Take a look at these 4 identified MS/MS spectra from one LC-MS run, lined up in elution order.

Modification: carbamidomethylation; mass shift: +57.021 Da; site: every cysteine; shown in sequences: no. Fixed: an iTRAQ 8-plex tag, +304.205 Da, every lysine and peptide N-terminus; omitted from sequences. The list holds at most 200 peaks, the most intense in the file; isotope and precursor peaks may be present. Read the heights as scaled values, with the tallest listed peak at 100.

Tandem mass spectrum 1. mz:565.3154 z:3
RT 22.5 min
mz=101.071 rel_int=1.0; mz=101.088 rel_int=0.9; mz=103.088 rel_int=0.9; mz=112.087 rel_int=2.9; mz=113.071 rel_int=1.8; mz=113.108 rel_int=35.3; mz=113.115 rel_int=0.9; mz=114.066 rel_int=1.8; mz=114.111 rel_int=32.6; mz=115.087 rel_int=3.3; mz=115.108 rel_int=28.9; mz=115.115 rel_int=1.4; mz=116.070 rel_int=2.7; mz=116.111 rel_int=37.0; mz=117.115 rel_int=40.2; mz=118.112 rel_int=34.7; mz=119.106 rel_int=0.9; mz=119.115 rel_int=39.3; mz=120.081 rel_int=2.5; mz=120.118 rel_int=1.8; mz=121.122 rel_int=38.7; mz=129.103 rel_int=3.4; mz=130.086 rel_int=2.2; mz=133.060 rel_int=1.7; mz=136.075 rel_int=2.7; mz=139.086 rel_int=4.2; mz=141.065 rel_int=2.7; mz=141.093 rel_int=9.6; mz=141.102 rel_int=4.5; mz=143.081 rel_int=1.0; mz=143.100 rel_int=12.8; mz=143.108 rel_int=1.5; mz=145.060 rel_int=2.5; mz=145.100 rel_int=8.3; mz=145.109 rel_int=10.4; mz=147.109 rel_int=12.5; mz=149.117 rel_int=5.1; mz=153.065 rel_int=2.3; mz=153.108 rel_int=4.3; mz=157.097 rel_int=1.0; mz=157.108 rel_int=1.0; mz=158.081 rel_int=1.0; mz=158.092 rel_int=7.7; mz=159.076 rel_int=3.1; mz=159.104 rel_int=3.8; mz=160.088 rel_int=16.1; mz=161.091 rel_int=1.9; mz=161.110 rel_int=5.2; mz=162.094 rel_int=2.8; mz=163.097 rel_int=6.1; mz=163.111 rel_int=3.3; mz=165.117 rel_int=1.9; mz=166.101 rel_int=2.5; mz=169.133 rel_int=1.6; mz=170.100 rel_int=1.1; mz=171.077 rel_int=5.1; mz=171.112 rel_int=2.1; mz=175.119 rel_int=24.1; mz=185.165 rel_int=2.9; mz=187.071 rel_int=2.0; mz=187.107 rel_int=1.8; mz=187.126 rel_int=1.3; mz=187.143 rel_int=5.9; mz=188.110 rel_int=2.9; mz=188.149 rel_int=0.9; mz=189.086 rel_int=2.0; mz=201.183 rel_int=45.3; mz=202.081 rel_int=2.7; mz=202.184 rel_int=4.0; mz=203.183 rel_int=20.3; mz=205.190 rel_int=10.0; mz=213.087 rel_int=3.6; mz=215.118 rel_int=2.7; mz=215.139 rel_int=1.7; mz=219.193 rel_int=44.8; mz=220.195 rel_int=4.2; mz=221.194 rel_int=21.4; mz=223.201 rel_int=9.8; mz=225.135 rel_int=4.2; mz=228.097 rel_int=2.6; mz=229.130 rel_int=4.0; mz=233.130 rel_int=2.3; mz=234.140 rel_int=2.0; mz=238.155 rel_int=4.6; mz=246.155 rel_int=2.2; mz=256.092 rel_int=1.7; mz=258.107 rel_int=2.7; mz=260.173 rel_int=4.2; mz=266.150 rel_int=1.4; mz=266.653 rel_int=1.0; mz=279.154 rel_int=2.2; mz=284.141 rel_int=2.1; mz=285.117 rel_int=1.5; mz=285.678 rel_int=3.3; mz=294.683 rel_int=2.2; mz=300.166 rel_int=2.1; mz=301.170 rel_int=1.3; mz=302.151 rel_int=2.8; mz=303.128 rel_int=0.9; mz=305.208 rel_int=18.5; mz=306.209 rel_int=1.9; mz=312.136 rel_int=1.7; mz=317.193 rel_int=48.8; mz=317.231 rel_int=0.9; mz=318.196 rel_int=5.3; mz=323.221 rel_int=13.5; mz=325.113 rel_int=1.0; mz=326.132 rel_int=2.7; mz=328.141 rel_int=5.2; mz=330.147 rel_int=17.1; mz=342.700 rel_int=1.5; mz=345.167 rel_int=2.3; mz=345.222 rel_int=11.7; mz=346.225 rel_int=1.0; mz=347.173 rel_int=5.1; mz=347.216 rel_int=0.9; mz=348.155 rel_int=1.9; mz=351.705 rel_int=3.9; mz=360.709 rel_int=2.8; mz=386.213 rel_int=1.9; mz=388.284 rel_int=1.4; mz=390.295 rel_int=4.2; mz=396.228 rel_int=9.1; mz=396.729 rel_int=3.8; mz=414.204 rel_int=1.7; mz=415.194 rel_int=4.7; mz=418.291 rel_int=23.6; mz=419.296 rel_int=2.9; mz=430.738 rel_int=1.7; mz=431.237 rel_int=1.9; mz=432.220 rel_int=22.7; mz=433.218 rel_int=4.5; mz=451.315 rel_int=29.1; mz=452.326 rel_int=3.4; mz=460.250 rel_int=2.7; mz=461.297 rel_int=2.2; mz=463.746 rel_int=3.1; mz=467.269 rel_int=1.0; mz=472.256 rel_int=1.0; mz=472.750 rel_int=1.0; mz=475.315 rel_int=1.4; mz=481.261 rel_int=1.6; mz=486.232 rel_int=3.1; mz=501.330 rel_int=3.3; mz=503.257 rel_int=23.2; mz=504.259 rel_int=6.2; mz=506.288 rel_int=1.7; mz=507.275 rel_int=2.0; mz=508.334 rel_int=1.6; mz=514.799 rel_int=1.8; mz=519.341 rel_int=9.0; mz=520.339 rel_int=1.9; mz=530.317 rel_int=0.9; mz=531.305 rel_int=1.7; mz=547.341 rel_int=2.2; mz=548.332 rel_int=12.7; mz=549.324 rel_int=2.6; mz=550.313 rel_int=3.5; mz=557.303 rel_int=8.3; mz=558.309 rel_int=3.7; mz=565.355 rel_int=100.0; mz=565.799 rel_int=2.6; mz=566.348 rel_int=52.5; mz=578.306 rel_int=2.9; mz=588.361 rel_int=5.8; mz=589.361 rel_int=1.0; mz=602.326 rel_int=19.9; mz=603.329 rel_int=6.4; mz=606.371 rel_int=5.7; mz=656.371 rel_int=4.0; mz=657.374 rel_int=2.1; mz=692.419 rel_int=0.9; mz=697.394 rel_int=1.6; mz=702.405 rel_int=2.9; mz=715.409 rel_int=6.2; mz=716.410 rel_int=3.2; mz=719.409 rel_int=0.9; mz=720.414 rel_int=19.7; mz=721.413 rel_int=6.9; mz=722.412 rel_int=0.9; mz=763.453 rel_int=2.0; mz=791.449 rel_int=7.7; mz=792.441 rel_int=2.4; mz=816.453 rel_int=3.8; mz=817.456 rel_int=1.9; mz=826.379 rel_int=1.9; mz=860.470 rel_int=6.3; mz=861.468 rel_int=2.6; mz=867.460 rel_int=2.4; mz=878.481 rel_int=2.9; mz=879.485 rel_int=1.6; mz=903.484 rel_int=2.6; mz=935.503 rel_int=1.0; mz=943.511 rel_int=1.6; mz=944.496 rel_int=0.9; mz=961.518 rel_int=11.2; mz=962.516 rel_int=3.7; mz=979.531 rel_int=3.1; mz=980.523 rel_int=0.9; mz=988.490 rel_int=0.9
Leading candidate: ITSNASTIVAN(deam)AAR - secure
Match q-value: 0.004 | Precursor neutral mass: 1692.924 Da
Ion assignments:
y3 317.193
reporter 117.115
reporter 119.115
reporter 121.122
reporter 116.111
reporter 113.108
reporter 118.112
reporter 114.111
reporter 115.108
y1 175.119
b1 418.291
y5 503.257
y4 432.220
y6 602.326
b4 720.414
tag ion 305.208
b7-H2O 961.518
b2 519.341
y1-NH3 158.092
b5 791.449
b4 iso1 721.413
y6 iso1 603.329
b6-H2O 860.470
y5 iso1 504.259
y7 715.409
b3-H2O 588.361
b3 606.371
y3 iso1 318.196
y4-NH3 415.194
a1 390.295
y2-NH3 229.130
y8 816.453
b7-H2O iso1 962.516
b2-H2O 501.330
y7 iso1 716.410
y5-NH3 486.232
b7 979.531
b4-H2O 702.405
b6 878.481
b1 iso1 419.296
imm(R-NH3) 112.087
internal AN(deam)A 258.107
b6-H2O iso1 861.468
y9 903.484
y2 246.155
y3-NH3 300.166
a5 763.453
b2 iso1 520.339
y8 iso1 817.456
tag ion iso1 306.209
reporter 120.118
y4-H2O 414.204
b6 iso1 879.485
internal TSN-H2O 285.117
reporter 115.115
b3-H2O iso1 589.361
y1-H2O 157.108
b4 iso2 722.412
reporter 113.115
internal TSN 303.128
reporter 119.106
a4 692.419

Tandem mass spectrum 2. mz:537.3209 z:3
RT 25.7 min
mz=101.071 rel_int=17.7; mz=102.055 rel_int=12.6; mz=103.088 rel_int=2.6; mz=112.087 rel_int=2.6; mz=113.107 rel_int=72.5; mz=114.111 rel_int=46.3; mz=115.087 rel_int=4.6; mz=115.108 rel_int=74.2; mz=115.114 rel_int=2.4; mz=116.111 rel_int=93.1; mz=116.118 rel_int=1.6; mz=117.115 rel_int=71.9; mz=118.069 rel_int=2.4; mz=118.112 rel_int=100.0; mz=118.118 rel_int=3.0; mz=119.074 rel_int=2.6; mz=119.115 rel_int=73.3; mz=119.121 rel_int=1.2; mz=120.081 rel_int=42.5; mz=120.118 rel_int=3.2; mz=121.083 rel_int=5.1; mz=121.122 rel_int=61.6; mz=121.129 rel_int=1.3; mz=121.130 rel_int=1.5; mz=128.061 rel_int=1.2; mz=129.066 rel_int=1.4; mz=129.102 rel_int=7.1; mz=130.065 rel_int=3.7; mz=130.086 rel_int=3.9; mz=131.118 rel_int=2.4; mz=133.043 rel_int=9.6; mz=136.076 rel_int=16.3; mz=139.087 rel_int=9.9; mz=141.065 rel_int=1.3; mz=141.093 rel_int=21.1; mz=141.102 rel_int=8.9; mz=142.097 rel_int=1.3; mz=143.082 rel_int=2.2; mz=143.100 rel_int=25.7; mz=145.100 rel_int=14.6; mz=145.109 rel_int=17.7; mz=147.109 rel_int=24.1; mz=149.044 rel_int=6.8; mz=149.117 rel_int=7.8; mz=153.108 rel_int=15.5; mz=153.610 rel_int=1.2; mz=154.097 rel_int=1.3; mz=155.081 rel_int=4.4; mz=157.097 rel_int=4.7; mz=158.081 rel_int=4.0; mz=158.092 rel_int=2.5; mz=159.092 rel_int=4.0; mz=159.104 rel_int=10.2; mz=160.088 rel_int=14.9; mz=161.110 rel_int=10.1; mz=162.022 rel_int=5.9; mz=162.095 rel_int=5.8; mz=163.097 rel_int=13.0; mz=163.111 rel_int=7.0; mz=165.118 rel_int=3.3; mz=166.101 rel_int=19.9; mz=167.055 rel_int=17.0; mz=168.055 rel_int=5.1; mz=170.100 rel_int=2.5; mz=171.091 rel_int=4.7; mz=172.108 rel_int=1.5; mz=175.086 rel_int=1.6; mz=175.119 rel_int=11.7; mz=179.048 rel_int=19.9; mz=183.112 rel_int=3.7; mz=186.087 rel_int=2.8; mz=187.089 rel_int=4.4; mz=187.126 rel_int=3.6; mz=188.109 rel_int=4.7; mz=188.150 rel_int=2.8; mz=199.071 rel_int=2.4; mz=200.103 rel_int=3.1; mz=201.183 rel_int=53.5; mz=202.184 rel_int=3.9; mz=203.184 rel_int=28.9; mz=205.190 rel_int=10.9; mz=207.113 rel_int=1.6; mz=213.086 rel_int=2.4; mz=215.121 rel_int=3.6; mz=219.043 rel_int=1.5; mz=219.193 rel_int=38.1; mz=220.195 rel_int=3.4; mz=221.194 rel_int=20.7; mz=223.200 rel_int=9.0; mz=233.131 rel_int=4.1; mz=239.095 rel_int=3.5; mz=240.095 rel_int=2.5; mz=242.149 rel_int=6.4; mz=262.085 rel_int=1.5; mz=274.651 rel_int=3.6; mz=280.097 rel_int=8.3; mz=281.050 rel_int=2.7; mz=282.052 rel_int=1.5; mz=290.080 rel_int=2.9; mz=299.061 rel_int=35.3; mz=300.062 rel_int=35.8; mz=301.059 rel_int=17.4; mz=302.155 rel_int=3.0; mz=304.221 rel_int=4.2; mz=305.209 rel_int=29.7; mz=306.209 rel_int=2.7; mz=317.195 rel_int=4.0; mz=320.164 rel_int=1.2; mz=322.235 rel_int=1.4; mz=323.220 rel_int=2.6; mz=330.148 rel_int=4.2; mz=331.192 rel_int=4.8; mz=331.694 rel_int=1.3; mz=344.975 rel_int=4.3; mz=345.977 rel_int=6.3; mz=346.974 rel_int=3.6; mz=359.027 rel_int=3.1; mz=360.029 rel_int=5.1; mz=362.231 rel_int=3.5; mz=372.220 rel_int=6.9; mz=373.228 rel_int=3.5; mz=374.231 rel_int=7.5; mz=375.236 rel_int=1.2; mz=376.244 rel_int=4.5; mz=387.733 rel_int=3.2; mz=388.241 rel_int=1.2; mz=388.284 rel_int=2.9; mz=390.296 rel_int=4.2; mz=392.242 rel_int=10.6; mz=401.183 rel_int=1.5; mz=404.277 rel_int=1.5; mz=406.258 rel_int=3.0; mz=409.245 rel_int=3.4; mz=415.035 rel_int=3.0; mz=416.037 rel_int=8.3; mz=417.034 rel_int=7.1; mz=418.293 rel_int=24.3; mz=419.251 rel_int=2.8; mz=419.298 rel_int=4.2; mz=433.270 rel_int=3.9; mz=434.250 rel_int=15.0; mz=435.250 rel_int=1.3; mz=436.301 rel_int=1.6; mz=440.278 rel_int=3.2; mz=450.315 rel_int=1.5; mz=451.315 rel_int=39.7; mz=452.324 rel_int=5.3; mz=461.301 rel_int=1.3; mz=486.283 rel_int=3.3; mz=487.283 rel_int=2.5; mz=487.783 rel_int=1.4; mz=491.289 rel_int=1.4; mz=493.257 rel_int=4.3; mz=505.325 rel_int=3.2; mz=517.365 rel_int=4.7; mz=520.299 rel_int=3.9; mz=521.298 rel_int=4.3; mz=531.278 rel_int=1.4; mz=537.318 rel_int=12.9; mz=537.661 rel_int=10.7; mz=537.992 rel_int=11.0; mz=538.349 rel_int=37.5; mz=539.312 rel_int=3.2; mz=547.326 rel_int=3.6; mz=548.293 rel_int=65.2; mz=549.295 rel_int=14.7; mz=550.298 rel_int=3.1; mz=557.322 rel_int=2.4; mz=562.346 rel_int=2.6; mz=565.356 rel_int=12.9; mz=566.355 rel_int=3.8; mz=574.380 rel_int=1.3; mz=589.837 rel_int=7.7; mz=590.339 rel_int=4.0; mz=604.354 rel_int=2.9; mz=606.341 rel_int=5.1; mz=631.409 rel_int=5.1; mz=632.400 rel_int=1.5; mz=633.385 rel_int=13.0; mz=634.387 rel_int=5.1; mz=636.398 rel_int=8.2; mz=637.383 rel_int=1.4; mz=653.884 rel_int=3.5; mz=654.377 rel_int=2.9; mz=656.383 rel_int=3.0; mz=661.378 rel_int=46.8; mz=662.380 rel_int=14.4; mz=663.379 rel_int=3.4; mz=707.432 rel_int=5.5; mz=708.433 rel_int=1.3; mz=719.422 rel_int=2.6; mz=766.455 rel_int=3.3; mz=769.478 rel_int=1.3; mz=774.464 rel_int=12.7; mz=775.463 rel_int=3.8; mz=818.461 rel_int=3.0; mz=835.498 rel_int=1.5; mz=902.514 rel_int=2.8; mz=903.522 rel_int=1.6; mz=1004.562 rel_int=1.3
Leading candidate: ENILQAANK via the M+1 peak - secure
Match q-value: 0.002 | Precursor neutral mass: 1608.941 Da (M+1 peak)
Ion assignments:
reporter 118.112
reporter 116.111
reporter 115.108
reporter 119.115
reporter 113.107
reporter 117.115
b2 548.293
reporter 121.122
b3 661.378
reporter 114.111
y1 451.315
tag ion 305.209
imm(Q) 101.071
b1 434.250
b2 iso1 549.295
b3 iso1 662.380
a3 633.385
y2 565.356
b4 774.464
imm(E) 102.055
y3 636.398
y4 707.432
a3 iso1 634.387
a2 iso1 521.298
a2 520.299
y2 iso1 566.355
b4 iso1 775.463
b3 iso2 663.379
reporter 120.118
b2 iso2 550.298
a1 406.258
y5-NH3 818.461
reporter 118.118
b5 902.514
reporter 115.114
reporter 116.118
b5 iso1 903.522
y5 835.498
b1 iso1 435.250
y4 iso1 708.433
reporter 119.121

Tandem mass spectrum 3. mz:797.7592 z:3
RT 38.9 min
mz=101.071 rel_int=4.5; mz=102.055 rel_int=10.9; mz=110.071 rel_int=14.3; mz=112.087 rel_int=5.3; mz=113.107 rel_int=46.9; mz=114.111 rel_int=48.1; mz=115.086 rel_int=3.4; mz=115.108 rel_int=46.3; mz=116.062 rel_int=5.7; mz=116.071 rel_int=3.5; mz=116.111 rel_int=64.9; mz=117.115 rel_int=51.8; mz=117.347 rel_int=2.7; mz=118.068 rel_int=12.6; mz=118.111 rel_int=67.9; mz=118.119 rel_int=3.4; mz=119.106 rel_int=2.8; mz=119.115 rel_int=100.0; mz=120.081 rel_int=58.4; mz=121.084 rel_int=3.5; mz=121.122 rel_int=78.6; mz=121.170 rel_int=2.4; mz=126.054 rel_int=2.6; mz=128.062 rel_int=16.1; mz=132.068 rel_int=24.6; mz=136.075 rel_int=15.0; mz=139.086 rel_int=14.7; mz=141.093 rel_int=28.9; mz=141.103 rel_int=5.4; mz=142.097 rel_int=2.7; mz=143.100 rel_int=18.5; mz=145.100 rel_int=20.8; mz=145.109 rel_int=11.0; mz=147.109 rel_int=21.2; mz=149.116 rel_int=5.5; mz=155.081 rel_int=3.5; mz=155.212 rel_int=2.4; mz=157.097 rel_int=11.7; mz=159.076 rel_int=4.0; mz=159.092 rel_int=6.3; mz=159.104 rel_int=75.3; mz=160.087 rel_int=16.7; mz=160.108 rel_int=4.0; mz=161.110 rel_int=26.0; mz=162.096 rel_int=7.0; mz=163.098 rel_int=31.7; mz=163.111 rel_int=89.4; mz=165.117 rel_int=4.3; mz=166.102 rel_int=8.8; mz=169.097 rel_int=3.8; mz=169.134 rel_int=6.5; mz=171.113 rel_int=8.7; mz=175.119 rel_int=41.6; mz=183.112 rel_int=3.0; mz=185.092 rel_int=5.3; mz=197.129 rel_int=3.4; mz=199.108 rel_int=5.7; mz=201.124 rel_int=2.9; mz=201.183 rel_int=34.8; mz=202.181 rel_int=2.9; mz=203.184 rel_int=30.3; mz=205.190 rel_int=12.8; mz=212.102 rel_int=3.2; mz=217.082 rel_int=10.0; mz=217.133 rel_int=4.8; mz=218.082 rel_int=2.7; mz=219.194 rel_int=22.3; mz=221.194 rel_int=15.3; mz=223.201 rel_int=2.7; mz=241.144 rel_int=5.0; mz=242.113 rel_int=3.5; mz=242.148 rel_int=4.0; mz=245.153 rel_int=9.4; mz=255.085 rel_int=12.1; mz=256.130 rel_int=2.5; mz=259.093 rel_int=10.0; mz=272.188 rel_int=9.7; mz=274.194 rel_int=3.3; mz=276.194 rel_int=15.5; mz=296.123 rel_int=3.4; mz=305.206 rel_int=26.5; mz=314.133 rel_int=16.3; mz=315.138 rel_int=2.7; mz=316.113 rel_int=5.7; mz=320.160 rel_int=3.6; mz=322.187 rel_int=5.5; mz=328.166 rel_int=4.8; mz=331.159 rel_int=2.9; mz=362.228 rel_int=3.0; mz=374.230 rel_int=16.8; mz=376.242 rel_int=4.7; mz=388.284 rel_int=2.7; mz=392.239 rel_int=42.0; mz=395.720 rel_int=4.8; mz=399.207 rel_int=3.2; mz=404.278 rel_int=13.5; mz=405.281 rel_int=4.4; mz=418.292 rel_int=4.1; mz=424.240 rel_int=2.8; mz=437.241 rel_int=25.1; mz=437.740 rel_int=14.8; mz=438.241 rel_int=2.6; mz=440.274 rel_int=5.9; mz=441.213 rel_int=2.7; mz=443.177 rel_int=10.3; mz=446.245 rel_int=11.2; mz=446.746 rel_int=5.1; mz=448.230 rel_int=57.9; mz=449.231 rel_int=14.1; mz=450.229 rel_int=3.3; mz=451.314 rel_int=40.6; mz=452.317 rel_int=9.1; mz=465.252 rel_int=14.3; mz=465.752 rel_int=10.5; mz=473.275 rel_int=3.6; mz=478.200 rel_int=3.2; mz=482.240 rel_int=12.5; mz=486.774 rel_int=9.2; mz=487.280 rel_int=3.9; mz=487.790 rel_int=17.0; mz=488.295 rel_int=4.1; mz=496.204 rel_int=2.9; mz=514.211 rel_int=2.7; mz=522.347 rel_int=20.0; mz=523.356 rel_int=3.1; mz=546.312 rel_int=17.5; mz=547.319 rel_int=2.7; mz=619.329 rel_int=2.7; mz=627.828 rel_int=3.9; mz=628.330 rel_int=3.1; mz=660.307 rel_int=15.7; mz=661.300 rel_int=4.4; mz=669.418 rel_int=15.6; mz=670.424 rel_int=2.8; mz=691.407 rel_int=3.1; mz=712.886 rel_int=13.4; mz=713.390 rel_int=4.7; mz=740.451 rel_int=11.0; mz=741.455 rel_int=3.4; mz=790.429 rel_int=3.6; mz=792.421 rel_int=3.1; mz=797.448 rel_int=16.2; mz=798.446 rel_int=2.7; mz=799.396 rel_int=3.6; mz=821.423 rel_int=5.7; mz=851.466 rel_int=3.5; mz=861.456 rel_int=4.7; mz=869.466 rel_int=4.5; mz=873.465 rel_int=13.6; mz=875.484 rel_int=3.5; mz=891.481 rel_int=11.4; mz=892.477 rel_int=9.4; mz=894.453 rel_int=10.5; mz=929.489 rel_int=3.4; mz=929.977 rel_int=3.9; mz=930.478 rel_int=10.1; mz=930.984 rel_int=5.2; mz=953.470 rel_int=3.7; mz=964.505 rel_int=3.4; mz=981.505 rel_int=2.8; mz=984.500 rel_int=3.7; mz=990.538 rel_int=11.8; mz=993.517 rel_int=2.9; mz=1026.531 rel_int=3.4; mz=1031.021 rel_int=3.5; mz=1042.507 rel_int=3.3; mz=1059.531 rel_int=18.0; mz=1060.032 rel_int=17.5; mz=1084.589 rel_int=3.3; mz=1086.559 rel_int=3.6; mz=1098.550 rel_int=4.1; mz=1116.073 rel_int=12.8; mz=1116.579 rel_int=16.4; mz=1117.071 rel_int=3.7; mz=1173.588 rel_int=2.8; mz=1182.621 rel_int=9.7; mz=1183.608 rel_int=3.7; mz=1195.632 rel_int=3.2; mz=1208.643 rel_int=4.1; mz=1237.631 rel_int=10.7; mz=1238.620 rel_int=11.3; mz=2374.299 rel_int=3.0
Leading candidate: SPGPFTVFAPTDEAFAK via the M+1 peak - probable
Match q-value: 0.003 | Precursor neutral mass: 2390.256 Da (M+1 peak)
Ion assignments:
reporter 119.115
reporter 121.122
reporter 118.111
reporter 116.111
reporter 117.115
reporter 114.111
reporter 113.107
reporter 115.108
b1 392.239
y1 451.314
tag ion 305.206
y2 522.347
b3 546.312
y3 669.418
b6-H2O 873.465
b7 990.538
b6 891.481
y4 740.451
imm(E) 102.055
y8 1182.621
b6 iso1 892.477
y1 iso1 452.317
b9 1208.643
b5 790.429
reporter 118.119
y4 iso1 741.455
parent^2 1195.632
y2 iso1 523.356
y3 iso1 670.424
reporter 119.106
b3 iso1 547.319

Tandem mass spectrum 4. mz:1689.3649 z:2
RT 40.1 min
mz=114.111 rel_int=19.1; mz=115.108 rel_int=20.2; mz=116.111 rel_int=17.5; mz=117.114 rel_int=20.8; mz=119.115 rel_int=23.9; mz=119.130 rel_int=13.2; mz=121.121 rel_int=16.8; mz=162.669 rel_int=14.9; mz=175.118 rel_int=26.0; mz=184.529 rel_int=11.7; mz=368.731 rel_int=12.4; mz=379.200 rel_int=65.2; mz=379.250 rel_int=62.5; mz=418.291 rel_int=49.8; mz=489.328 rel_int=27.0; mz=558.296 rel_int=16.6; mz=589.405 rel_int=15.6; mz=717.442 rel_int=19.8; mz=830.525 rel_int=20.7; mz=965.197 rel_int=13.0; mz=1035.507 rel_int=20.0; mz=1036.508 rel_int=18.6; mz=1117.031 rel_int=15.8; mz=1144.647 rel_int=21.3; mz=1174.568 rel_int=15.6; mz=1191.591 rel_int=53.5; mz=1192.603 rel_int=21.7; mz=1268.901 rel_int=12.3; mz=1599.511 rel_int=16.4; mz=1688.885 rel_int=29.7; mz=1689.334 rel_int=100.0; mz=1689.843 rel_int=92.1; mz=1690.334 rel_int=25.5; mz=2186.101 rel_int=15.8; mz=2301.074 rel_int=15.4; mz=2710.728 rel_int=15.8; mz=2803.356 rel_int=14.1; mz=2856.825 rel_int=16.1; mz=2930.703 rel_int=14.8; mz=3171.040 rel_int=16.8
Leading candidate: LAVELAQN(deam)GASAVVGPSGGSDGWAYRPSAQR via the M+1 peak - probable
Precursor neutral mass: 3376.715 Da (M+1 peak)
Ion assignments:
y10 1191.591
b1 418.291
b2 489.328
y1 175.118
reporter 119.115
y10 iso1 1192.603
b8 1144.647
reporter 117.114
b5 830.525
reporter 115.108
b4 717.442
reporter 114.111
reporter 116.111
reporter 121.121
y5 558.296
b21 2186.101
y23^2 1117.031
y24^2 1174.568

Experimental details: This sample is of Microcystis aeruginosa origin. Conditions of this sample: strain: FACHB-905; material: cells; medium: BG-11 with varied phosphorus; time: 7 days; mixed conditions: phosphorus 5.4 mg/L (2 replicates), 0.054 mg/L (3 replicates), 0 mg/L (3 replicates); fraction: SCX fraction 8. The sample was digested using trypsin. Instrument: Q Exactive HF; fragmentation: HCD.